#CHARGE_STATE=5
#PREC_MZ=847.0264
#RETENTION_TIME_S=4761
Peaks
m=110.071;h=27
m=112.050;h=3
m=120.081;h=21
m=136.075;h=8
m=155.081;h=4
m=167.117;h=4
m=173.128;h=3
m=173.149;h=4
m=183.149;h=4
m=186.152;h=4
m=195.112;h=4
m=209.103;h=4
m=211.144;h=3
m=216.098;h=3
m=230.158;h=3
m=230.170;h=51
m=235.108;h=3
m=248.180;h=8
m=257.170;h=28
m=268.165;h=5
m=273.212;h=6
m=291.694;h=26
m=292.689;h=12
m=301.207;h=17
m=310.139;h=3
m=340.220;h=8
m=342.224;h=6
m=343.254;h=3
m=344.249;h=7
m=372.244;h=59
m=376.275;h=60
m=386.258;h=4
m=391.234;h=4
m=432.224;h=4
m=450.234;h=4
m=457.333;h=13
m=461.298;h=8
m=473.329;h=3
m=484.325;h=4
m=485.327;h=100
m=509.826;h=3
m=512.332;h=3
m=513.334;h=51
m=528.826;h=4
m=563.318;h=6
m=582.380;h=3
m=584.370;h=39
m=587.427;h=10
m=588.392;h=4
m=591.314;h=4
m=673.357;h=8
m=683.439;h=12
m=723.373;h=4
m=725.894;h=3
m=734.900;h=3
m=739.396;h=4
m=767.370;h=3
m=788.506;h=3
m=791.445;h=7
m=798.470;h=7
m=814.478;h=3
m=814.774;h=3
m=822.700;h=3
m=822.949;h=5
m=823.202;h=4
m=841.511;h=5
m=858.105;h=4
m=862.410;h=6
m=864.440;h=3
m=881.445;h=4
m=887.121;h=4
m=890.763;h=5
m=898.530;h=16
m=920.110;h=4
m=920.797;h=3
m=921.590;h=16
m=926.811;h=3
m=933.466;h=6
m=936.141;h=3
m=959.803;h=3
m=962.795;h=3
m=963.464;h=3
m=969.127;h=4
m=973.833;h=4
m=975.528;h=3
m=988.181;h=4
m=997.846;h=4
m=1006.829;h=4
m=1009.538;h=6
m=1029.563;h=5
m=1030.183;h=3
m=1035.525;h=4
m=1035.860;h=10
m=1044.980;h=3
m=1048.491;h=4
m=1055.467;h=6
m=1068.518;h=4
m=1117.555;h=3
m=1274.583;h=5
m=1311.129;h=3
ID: [TMT6plex]-AAIPPPVYEEQDRPRS[Phospho]PTGPSNSFLANMGGTVAHK[TMT6plex] selected as M+1, toss-up; else [TMT6plex]-AAIPPPVY[Phospho]EEQDRPRSPTGPSNSFLANMGGTVAHK[TMT6plex] selected as M+1, long shot; else [TMT6plex]-AAIPPPVYEEQDRPRSPTGPSNS[Phospho]FLANMGGTVAHK[TMT6plex] selected as M+1, long shot; else [TMT6plex]-AAIPPPVYEEQDRPRSPTGPS[Phospho]NSFLANMGGTVAHK[TMT6plex] selected as M+1, long shot
What each peak is (first sequence): 110.07 [Imm-H]; 120.08 [Imm-F]; 136.08 [Imm-Y]; 155.08 [int. GP]; 167.12 [int. PP-CO]; 183.15 [int. IP-CO]; 195.11 [int. PP]; 209.10 [int. AH]; 211.14 [int. IP]; 216.10 [int. GGT]; 230.17 [whole tag]; 235.11 [int. SF]; 257.17 [y2++]; 273.21 [a1+]; 292.69 [y3++]; 301.21 [b1+]; 342.22 [y4++]; 344.25 [a2+]; 372.24 [b2+]; 376.28 [y1+]; 391.23 [int. PPPV]; 457.33 [a3+]; 485.33 [b3+]; 513.33 [y2+]; 582.38 [b4+]; 584.37 [y3+]; 683.44 [y4+]; 841.51 [y6+]; 898.53 [y7+]; 1029.56 [y8+]

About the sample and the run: The sample was prepared from Homo sapiens. Protease: trypsin. The instrument used was Q Exactive.